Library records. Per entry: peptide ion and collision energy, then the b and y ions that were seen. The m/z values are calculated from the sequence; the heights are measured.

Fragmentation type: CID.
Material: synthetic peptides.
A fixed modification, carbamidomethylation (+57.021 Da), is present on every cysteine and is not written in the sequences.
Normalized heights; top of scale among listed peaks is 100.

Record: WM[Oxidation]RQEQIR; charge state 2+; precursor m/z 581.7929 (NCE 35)
175.119 ... 22 <y1>; 288.203 ... 7 <y2>; 334.122 ... 6 <b2>; 337.185 ... 1 <y5(2+)>; 374.166 ... 1 <b5(2+)>; 415.236 ... 23 <y6(2+)>;
416.262 ... 100 <y3>; 438.195 ... 7 <b6(2+)>; 488.753 ... 9 <y7(2+)>; 490.223 ... 18 <b3>; 494.737 ... 8 <b7(2+)>; 545.304 ... 11 <y4>;
618.282 ... 5 <b4>; 673.363 ... 37 <y5>; 747.324 ... 76 <b5>; 829.464 ... 3 <y6>; 875.383 ... 13 <b6>; 988.467 ... 54 <b7>

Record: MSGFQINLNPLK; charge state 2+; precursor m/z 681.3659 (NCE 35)
219.080 ... 5 <b2>; 260.197 ... 3 <y2>; 276.101 ... 8 <b3>; 349.713 ... 1 <y6(2+)>; 357.250 ... 52 <y3>; 406.255 ... 1 <y7(2+)>;
423.170 ... 10 <b4>; 470.285 ... 6 <y8(2+)>; 471.293 ... 52 <y4>; 543.819 ... 5 <y9(2+)>; 551.228 ... 18 <b5>; 572.330 ... 10 <y10(2+)>;
584.377 ... 23 <y5>; 615.846 ... 18 <y11(2+)>; 664.312 ... 34 <b6>; 698.420 ... 100 <y6>; 778.355 ... 8 <b7>; 811.504 ... 89 <y7>;
891.439 ... 23 <b8>; 939.562 ... 72 <y8>; 1005.482 ... 30 <b9>; 1086.631 ... 10 <y9>; 1102.535 ... 2 <b10>; 1143.652 ... 30 <y10>;
1215.619 ... 12 <b11>; 1230.684 ... 11 <y11>

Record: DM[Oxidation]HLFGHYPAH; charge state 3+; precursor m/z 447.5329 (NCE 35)
156.077 ... 35 <y1>; 162.587 ... 1 <y3(2+)>; 200.568 ... 1 <b3(2+)>; 227.114 ... 6 <y2>; 244.119 ... 3 <y4(2+)>; 257.110 ... 1 <b4(2+)>;
263.070 ... 10 <b2>; 312.648 ... 19 <y5(2+)>; 324.167 ... 36 <y3>; 341.159 ... 11 <y6(2+)>; 359.155 ... 3 <b6(2+)>; 400.129 ... 23 <b3>;
414.693 ... 100 <y7(2+)>; 427.684 ... 58 <b7(2+)>; 487.230 ... 49 <y4>; 509.216 ... 21 <b8(2+)>; 513.213 ... 12 <b4>; 539.765 ... 72 <y9(2+)>;
557.742 ... 10 <b9(2+)>; 593.261 ... 64 <b10(2+)>; 613.282 ... 3 <y10(2+)>; 624.289 ... 3 <y5>; 660.281 ... 5 <b5>; 681.310 ... 6 <y6>;
717.302 ... 6 <b6>; 828.379 ... 8 <y7>; 854.361 ... 6 <b7>; 941.463 ... 1 <y8>; 1017.425 ... 2 <b8>

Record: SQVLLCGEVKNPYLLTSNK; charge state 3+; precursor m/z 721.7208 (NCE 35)
216.098 ... 36 <b2>; 225.121 ... 1 <y4(2+)>; 261.156 ... 7 <y2>; 281.663 ... 1 <y5(2+)>; 315.166 ... 54 <b3>; 348.188 ... 13 <y3>;
419.737 ... 1 <y7(2+)>; 428.250 ... 28 <b4>; 449.235 ... 54 <y4>; 468.263 ... 91 <y8(2+)>; 525.285 ... 23 <y9(2+)>; 541.334 ... 36 <b5>;
557.800 ... 7 <b10(2+)>; 562.320 ... 61 <y5>; 589.332 ... 19 <y10(2+)>; 614.821 ... 68 <b11(2+)>; 638.867 ... 30 <y11(2+)>; 663.348 ... 14 <b12(2+)>;
675.404 ... 67 <y6>; 701.365 ... 24 <b6>; 703.388 ... 44 <y12(2+)>; 731.899 ... 34 <y13(2+)>; 744.879 ... 32 <b13(2+)>; 758.387 ... 3 <b7>;
801.421 ... 42 <b14(2+)>; 811.914 ... 74 <y14(2+)>; 838.467 ... 18 <y7>; 857.963 ... 35 <b15(2+)>; 887.429 ... 18 <b8>; 908.487 ... 22 <b16(2+)>;
935.520 ... 100 <y8>; 952.003 ... 4 <b17(2+)>; 986.498 ... 40 <b9>; 1038.562 ... 2 <y18(2+)>; 1049.563 ... 38 <y9>; 1114.593 ... 19 <b10>;
1177.658 ... 1 <y10>; 1228.635 ... 28 <b11>; 1276.726 ... 1 <y11>; 1405.769 ... 1 <y12>; 1462.790 ... 1 <y13>; 1488.752 ... 1 <b13>;
1601.836 ... 1 <b14>

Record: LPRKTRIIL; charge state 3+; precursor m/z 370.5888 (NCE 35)
132.102 ... 6 <y1>; 184.126 ... 1 <b3(2+)>; 211.144 ... 1 <b2>; 245.186 ... 1 <y2>; 248.174 ... 3 <b4(2+)>; 298.698 ... 1 <b5(2+)>;
308.213 ... 1 <y5(2+)>; 372.261 ... 1 <y6(2+)>; 376.748 ... 2 <b6(2+)>; 433.290 ... 19 <b7(2+)>; 450.311 ... 4 <y7(2+)>; 489.832 ... 47 <b8(2+)>;
495.340 ... 2 <b4>; 498.837 ... 100 <y8(2+)>; 514.371 ... 1 <y4>; 615.419 ... 1 <y5>; 743.514 ... 1 <y6>; 752.489 ... 1 <b6>

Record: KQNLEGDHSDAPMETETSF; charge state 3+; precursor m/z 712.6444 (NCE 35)
253.118 ... 10 <y2>; 257.161 ... 1 <b2>; 354.166 ... 7 <y3>; 371.204 ... 1 <b3>; 393.193 ... 1 <b7(2+)>; 461.723 ... 2 <b8(2+)>;
483.209 ... 4 <y4>; 484.288 ... 2 <b4>; 505.239 ... 2 <b9(2+)>; 562.752 ... 5 <b10(2+)>; 584.256 ... 13 <y5>; 598.271 ... 24 <b11(2+)>;
613.330 ... 11 <b5>; 646.797 ... 11 <b12(2+)>; 670.352 ... 2 <b6>; 676.277 ... 10 <y12(2+)>; 733.791 ... 1 <y13(2+)>; 762.301 ... 1 <y14(2+)>;
776.838 ... 55 <b14(2+)>; 785.379 ... 2 <b7>; 826.823 ... 1 <y15(2+)>; 827.362 ... 25 <b15(2+)>; 883.365 ... 6 <y16(2+)>; 891.884 ... 71 <b16(2+)>;
922.438 ... 2 <b8>; 940.386 ... 3 <y17(2+)>; 941.392 ... 11 <y8>; 942.407 ... 100 <b17(2+)>; 985.923 ... 98 <b18(2+)>; 1009.470 ... 2 <b9>;
1012.429 ... 1 <y9>; 1124.497 ... 2 <b10>; 1127.456 ... 1 <y10>; 1195.534 ... 2 <b11>; 1214.488 ... 1 <y11>

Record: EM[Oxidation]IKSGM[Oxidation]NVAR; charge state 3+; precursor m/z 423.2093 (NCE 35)
123.582 ... 1 <y2(2+)>; 173.116 ... 1 <y3(2+)>; 175.119 ... 3 <y1>; 230.137 ... 3 <y4(2+)>; 246.156 ... 52 <y2>; 259.636 ... 2 <b4(2+)>;
277.085 ... 1 <b2>; 303.152 ... 4 <b5(2+)>; 303.655 ... 4 <y5(2+)>; 332.166 ... 6 <y6(2+)>; 345.224 ... 9 <y3>; 375.682 ... 23 <y7(2+)>;
390.169 ... 8 <b3>; 405.180 ... 4 <b7(2+)>; 439.729 ... 100 <y8(2+)>; 459.267 ... 20 <y4>; 462.202 ... 1 <b8(2+)>; 496.271 ... 60 <y9(2+)>;
511.736 ... 1 <b9(2+)>; 518.264 ... 1 <b4>; 605.296 ... 2 <b5>; 606.303 ... 2 <y5>; 662.318 ... 1 <b6>; 663.324 ... 1 <y6>;
750.356 ... 1 <y7>; 923.396 ... 1 <b8>

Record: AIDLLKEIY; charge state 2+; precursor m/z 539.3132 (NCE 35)
182.081 ... 33 <y1>; 185.128 ... 7 <b2>; 295.165 ... 7 <y2>; 300.155 ... 8 <b3>; 333.197 ... 1 <y5(2+)>; 389.739 ... 1 <y6(2+)>;
392.234 ... 4 <b7(2+)>; 413.239 ... 12 <b4>; 424.208 ... 5 <y3>; 447.253 ... 1 <y7(2+)>; 448.776 ... 23 <b8(2+)>; 503.795 ... 3 <y8(2+)>;
526.324 ... 13 <b5>; 552.303 ... 14 <y4>; 654.419 ... 2 <b6>; 665.387 ... 18 <y5>; 778.471 ... 6 <y6>; 783.461 ... 22 <b7>;
893.498 ... 35 <y7>; 896.545 ... 100 <b8>; 1006.582 ... 1 <y8>

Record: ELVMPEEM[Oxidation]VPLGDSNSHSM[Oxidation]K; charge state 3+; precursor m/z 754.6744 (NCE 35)
243.134 ... 1 <b2>; 294.148 ... 1 <y2>; 303.139 ... 1 <y5(2+)>; 342.202 ... 3 <b3>; 360.161 ... 1 <y6(2+)>; 381.180 ... 1 <y3>;
403.677 ... 1 <y7(2+)>; 461.190 ... 1 <y8(2+)>; 473.243 ... 2 <b4>; 489.701 ... 1 <y9(2+)>; 518.239 ... 1 <y4>; 546.243 ... 1 <y10(2+)>;
570.296 ... 1 <b5>; 594.769 ... 2 <y11(2+)>; 605.271 ... 1 <y5>; 644.304 ... 1 <y12(2+)>; 717.821 ... 1 <y13(2+)>; 719.314 ... 1 <y6>;
782.343 ... 2 <y14(2+)>; 806.346 ... 1 <y7>; 828.381 ... 1 <b7>; 846.864 ... 1 <y15(2+)>; 895.390 ... 100 <y16(2+)>; 921.373 ... 1 <y8>;
941.422 ... 1 <b17(2+)>; 960.910 ... 22 <y17(2+)>; 978.395 ... 1 <y9>; 984.938 ... 1 <b18(2+)>; 1010.445 ... 10 <y18(2+)>; 1066.987 ... 1 <y19(2+)>;
1074.485 ... 1 <b9>; 1091.479 ... 1 <y10>; 1188.531 ... 1 <y11>; 1287.600 ... 1 <y12>; 1341.643 ... 1 <b12>; 1434.635 ... 1 <y13>;
1456.670 ... 1 <b13>

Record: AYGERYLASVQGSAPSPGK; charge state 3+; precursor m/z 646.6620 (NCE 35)
204.134 ... 1 <y2>; 235.108 ... 1 <b2>; 243.140 ... 1 <y5(2+)>; 289.140 ... 1 <b5(2+)>; 292.129 ... 1 <b3>; 301.187 ... 25 <y3>;
322.174 ... 1 <y7(2+)>; 350.685 ... 1 <y8(2+)>; 388.219 ... 3 <y4>; 414.714 ... 19 <y9(2+)>; 421.172 ... 1 <b4>; 427.214 ... 2 <b7(2+)>;
462.732 ... 6 <b8(2+)>; 464.248 ... 9 <y10(2+)>; 485.272 ... 65 <y5>; 506.248 ... 10 <b9(2+)>; 507.764 ... 8 <y11(2+)>; 543.283 ... 7 <y12(2+)>;
555.783 ... 48 <b10(2+)>; 556.309 ... 48 <y6>; 577.273 ... 2 <b5>; 599.825 ... 2 <y13(2+)>; 619.812 ... 100 <b11(2+)>; 681.357 ... 1 <y14(2+)>;
691.839 ... 19 <b13(2+)>; 700.362 ... 93 <y8>; 727.357 ... 31 <b14(2+)>; 740.336 ... 3 <b6>; 759.407 ... 2 <y15(2+)>; 775.884 ... 2 <b15(2+)>;
819.400 ... 74 <b16(2+)>; 823.928 ... 1 <y16(2+)>; 828.421 ... 66 <y9>; 852.439 ... 17 <y17(2+)>; 853.420 ... 13 <b7>; 896.437 ... 5 <b18(2+)>;
924.457 ... 19 <b8>; 927.489 ... 4 <y10>; 1011.489 ... 12 <b9>; 1014.521 ... 4 <y11>; 1085.559 ... 1 <y12>; 1110.558 ... 18 <b10>;
1198.643 ... 1 <y13>; 1238.616 ... 1 <b11>; 1295.638 ... 1 <b12>; 1361.706 ... 1 <y14>; 1382.670 ... 1 <b13>; 1453.707 ... 1 <b14>

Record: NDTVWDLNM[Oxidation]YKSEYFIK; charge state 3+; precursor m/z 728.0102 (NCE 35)
204.136 ... 1 <y3(2+)>; 230.077 ... 16 <b2>; 260.197 ... 2 <y2>; 331.125 ... 12 <b3>; 350.189 ... 1 <y5(2+)>; 407.265 ... 1 <y3>;
430.193 ... 17 <b4>; 457.753 ... 2 <y7(2+)>; 539.284 ... 6 <y8(2+)>; 570.329 ... 7 <y4>; 616.273 ... 11 <b5>; 669.824 ... 37 <y10(2+)>;
698.814 ... 7 <b11(2+)>; 726.366 ... 1 <y11(2+)>; 742.330 ... 2 <b12(2+)>; 783.879 ... 100 <y12(2+)>; 786.403 ... 8 <y6>; 844.384 ... 7 <b7>;
888.383 ... 2 <b14(2+)>; 914.498 ... 3 <y7>; 1018.459 ... 3 <b16(2+)>; 1034.490 ... 9 <y16(2+)>; 1077.562 ... 1 <y8>; 1105.462 ... 3 <b9>;
1268.525 ... 1 <b10>; 1451.724 ... 1 <y11>

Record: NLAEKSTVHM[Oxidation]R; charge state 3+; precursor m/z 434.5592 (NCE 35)
175.119 ... 2 <y1>; 228.134 ... 12 <b2>; 230.110 ... 4 <y3(2+)>; 279.644 ... 1 <y4(2+)>; 299.171 ... 3 <b3>; 322.154 ... 2 <y2>;
322.174 ... 2 <b6(2+)>; 330.168 ... 2 <y5(2+)>; 373.684 ... 4 <y6(2+)>; 428.214 ... 16 <b4>; 437.732 ... 1 <y7(2+)>; 459.213 ... 8 <y3>;
490.762 ... 2 <b9(2+)>; 502.253 ... 15 <y8(2+)>; 537.772 ... 100 <y9(2+)>; 556.309 ... 2 <b5>; 558.282 ... 15 <y4>; 594.314 ... 7 <y10(2+)>;
643.341 ... 1 <b6>; 659.329 ... 1 <y5>; 744.389 ... 1 <b7>; 746.361 ... 2 <y6>; 843.457 ... 1 <b8>; 874.456 ... 1 <y7>

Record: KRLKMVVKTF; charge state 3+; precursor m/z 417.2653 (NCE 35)
143.105 ... 2 <b2(2+)>; 166.086 ... 100 <y1>; 198.118 ... 2 <y3(2+)>; 247.652 ... 2 <y4(2+)>; 263.695 ... 11 <b4(2+)>; 267.134 ... 29 <y2>;
285.203 ... 7 <b2>; 329.215 ... 15 <b5(2+)>; 362.707 ... 35 <y6(2+)>; 378.749 ... 35 <b6(2+)>; 398.287 ... 82 <b3>; 428.283 ... 12 <b7(2+)>;
492.331 ... 82 <b8(2+)>; 494.297 ... 37 <y4>; 526.382 ... 33 <b4>; 542.855 ... 39 <b9(2+)>; 561.347 ... 18 <y9(2+)>; 593.366 ... 21 <y5>;
657.423 ... 4 <b5>; 724.406 ... 12 <y6>; 756.491 ... 1 <b6>; 852.501 ... 1 <y7>; 855.560 ... 5 <b7>

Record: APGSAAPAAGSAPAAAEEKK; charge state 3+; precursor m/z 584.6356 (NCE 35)
169.097 ... 2 <b2>; 226.119 ... 2 <b3>; 267.150 ... 1 <y4(2+)>; 275.208 ... 8 <y2>; 313.151 ... 6 <b4>; 338.187 ... 3 <y6(2+)>;
373.706 ... 1 <y7(2+)>; 384.188 ... 12 <b5>; 404.250 ... 3 <y3>; 422.232 ... 58 <y8(2+)>; 455.225 ... 18 <b6>; 457.751 ... 11 <y9(2+)>;
501.267 ... 5 <y10(2+)>; 529.777 ... 9 <y11(2+)>; 533.293 ... 3 <y4>; 552.278 ... 2 <b7>; 600.815 ... 1 <y13(2+)>; 604.330 ... 7 <y5>;
623.315 ... 13 <b8>; 649.341 ... 80 <y14(2+)>; 675.367 ... 14 <y6>; 684.859 ... 69 <y15(2+)>; 694.352 ... 7 <b9>; 720.378 ... 64 <y16(2+)>;
746.404 ... 10 <y7>; 751.373 ... 8 <b10>; 763.894 ... 27 <y17(2+)>; 792.405 ... 91 <y18(2+)>; 803.397 ... 1 <b19(2+)>; 838.405 ... 10 <b11>;
840.931 ... 4 <y19(2+)>; 843.457 ... 100 <y8>; 909.442 ... 24 <b12>; 914.494 ... 5 <y9>; 1001.526 ... 3 <y10>; 1006.495 ... 1 <b13>;
1058.548 ... 4 <y11>; 1077.532 ... 1 <b14>; 1129.585 ... 1 <y12>; 1148.569 ... 1 <b15>; 1200.622 ... 1 <y13>; 1219.607 ... 1 <b16>;
1297.675 ... 1 <y14>; 1348.649 ... 1 <b17>; 1477.692 ... 1 <b18>